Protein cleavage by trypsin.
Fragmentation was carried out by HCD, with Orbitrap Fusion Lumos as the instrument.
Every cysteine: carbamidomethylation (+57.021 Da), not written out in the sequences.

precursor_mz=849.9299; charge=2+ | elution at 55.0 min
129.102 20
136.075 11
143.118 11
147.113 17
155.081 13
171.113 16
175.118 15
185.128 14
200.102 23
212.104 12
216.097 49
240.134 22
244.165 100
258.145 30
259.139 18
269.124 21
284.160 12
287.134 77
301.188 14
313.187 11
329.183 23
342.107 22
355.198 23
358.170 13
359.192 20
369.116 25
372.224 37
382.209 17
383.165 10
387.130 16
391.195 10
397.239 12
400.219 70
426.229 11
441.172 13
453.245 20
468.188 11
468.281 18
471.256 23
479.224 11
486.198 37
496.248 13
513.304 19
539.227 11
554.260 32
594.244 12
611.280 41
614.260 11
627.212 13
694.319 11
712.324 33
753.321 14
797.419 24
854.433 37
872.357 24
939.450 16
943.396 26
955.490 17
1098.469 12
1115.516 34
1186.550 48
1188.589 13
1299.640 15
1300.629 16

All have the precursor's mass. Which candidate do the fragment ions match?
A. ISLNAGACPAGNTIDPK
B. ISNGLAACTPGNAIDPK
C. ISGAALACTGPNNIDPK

Option C.

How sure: 0.99
Assignments:
y1	147.113
y2	244.165
y3	359.192
y7	797.419
y8	854.433
y9	955.490
y10	1115.516
y11	1186.550
y12	1299.640
b3	258.145
b4	329.183
b5	400.219
b6	513.304
y1-H2O	129.102
b3-H2O	240.134
b5-H2O	382.209
a4	301.188
a5	372.224
int(GAA)	200.102
int(SGA)	216.097
int(GPN)	269.124
int(SGAA)	287.134
int(GAAL)	313.187
int(GPNN)	383.165
int(PNNID)	554.260